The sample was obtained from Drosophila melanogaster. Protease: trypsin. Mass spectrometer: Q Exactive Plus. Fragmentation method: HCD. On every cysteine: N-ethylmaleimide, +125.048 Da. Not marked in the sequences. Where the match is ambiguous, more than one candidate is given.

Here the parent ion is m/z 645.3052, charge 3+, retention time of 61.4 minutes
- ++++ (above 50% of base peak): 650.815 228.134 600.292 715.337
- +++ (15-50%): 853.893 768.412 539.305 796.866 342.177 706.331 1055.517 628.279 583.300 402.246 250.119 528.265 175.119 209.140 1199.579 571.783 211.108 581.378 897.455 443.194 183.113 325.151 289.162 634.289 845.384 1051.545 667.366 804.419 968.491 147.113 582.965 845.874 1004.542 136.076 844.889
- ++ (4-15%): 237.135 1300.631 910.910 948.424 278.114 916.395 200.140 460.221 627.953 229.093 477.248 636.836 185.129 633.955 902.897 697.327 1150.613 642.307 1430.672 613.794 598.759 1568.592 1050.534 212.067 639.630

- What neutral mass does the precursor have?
  Applying (m/z − 1.00728) × 3 yields 1932.894 Da.

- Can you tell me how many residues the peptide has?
  Its length is 17 residues.

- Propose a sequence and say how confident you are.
  LNNYETGSSAETQHLNR
Certainty: very strong
Other candidates: none

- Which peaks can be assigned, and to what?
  {"y1": 175.119, "y2": 289.162, "y3": 402.246, "y4": 539.305, "y5": 667.366, "y6": 768.412, "y7": 897.455, "y8": 968.491, "y9": 1055.517, "y9 2+": 528.265, "y10 2+": 571.783, "y11": 1199.579, "y11 2+": 600.292, "y12": 1300.631, "y12 2+": 650.815, "y13 2+": 715.337, "y14 2+": 796.866, "y15 2+": 853.893, "y16 2+": 910.910, "b2": 228.134, "b3": 342.177, "b5": 634.289, "y12-NH3 2+": 642.307, "y13-H2O 2+": 706.331, "y15-H2O 2+": 844.889, "y15-NH3 2+": 845.384, "b2-NH3": 211.108, "b3-NH3": 325.151, "a2": 200.140, "precursor-NH3 3+": 639.630, "internal NN": 229.093, "internal NY-CO": 250.119, "internal NY": 278.114, "imm(Y)": 136.076}

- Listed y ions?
  y1, y2, y3, y4, y5, y6, y7, y8, y9, y10, y11, y12, y13, y14, y15 and y16.

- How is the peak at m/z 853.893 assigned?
  m/z 853.893 = y15 2+; the last 15 residues (NYETGSSAETQHLNR), charge 2+.

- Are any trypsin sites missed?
  Count: 0.

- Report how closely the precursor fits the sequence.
  Against the calculated m/z of 645.3048, the error is +0.6 ppm.